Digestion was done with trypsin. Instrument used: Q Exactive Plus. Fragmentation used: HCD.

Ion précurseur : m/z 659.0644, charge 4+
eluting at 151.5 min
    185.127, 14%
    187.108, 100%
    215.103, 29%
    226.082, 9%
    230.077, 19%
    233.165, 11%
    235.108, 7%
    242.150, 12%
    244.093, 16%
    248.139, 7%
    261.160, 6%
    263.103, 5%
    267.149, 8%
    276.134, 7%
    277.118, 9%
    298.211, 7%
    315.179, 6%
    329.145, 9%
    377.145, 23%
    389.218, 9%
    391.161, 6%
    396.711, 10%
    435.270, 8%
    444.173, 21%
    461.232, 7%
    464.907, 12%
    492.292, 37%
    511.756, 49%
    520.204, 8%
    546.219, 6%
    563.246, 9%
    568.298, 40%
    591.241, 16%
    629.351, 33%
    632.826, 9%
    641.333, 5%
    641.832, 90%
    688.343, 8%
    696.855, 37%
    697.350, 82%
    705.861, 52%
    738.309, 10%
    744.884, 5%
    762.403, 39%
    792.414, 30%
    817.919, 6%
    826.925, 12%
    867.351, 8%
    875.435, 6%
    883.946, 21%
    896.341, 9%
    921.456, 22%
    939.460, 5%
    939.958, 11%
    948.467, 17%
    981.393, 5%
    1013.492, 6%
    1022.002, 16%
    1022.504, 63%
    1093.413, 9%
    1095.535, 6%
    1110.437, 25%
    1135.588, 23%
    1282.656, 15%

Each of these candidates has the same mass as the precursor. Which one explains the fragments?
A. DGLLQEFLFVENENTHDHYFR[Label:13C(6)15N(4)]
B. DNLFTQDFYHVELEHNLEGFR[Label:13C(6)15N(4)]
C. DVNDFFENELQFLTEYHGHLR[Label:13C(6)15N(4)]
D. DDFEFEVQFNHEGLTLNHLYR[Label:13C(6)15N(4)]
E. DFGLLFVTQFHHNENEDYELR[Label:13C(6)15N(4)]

Option C: DVNDFFENELQFLTEYHGHLR[Label:13C(6)15N(4)]. For the b and y ions, the match counts are 1 for A, 4 for B, 31 for C, 1 for D and 4 for E.

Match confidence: very high, 99%
Explained peaks:
m/z 185.127: y1
m/z 298.211: y2
m/z 435.270: y3
m/z 492.292: y4
m/z 629.351: y5
m/z 315.179: y5(2+)
m/z 792.414: y6
m/z 396.711: y6(2+)
m/z 921.456: y7
m/z 461.232: y7(2+)
m/z 1022.504: y8
m/z 511.756: y8(2+)
m/z 1135.588: y9
m/z 568.298: y9(2+)
m/z 1282.656: y10
m/z 641.832: y10(2+)
m/z 705.861: y11(2+)
m/z 762.403: y12(2+)
m/z 826.925: y13(2+)
m/z 883.946: y14(2+)
m/z 948.467: y15(2+)
m/z 1022.002: y16(2+)
m/z 1095.535: y17(2+)
m/z 215.103: b2
m/z 329.145: b3
m/z 444.173: b4
m/z 591.241: b5
m/z 738.309: b6
m/z 867.351: b7
m/z 981.393: b8
m/z 1110.437: b9
m/z 632.826: y10-H2O(2+)
m/z 696.855: y11-H2O(2+)
m/z 697.350: y11-NH3(2+)
m/z 817.919: y13-H2O(2+)
m/z 875.435: y14-NH3(2+)
m/z 939.460: y15-H2O(2+)
m/z 939.958: y15-NH3(2+)
m/z 1013.492: y16-NH3(2+)
m/z 1093.413: b9-NH3
m/z 187.108: a2
m/z 563.246: a5
m/z 226.082: int(EN-H2O)
m/z 230.077: int(ND)
m/z 233.165: int(FL-CO)
m/z 235.108: int(DF-CO)
m/z 242.150: int(LQ)
m/z 244.093: int(EN)
m/z 248.139: int(QF-CO)
m/z 261.160: int(FL)
m/z 263.103: int(DF)
m/z 276.134: int(QF)
m/z 277.118: int(FE)
m/z 377.145: int(NDF)
m/z 389.218: int(LQF)
m/z 391.161: int(FEN)
m/z 520.204: int(FENE)